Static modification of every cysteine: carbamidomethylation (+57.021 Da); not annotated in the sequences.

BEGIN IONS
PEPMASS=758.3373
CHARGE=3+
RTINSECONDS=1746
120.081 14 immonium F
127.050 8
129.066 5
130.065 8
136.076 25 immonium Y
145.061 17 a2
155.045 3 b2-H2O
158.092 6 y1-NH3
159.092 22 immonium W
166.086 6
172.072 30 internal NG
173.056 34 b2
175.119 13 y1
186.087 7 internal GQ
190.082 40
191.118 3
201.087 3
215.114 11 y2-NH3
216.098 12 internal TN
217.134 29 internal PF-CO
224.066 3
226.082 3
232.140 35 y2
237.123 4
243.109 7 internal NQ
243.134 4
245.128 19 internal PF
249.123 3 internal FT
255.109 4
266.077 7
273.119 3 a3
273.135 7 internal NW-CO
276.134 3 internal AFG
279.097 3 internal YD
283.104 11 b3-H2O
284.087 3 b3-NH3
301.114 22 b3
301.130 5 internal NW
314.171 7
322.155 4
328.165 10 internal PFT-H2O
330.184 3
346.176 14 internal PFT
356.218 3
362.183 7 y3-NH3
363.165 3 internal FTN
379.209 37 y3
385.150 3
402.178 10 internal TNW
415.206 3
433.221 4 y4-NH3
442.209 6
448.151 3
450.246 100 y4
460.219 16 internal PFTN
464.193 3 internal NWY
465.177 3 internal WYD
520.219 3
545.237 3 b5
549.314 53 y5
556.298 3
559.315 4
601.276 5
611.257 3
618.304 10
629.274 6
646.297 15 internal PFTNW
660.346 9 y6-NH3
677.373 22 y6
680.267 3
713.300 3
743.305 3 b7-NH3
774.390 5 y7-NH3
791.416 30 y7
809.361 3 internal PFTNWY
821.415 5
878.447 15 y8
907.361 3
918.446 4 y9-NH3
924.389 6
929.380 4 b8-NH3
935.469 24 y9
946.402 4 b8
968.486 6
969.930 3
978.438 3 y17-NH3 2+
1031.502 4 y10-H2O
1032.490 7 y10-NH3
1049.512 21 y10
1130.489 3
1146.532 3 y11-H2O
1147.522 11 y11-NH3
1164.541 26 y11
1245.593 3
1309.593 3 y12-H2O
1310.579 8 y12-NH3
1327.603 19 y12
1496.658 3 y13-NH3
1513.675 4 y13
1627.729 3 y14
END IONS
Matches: {"DGQPFTNWYDNGSNQVAFGR": 0.99}
Modified residues: none
Formula: C100H137N29O33
Intensity explained: 81%
Precursor neutral mass: 2271.990 Da
Cleavage: one end was not made by the enzyme
Stretches of unproven order: D1-G2, P4-F5

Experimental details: organism=Homo sapiens. Sample details: material: sputum. Peptides were produced with trypsin as the protease. Mass spectrometer used: Q Exactive HF.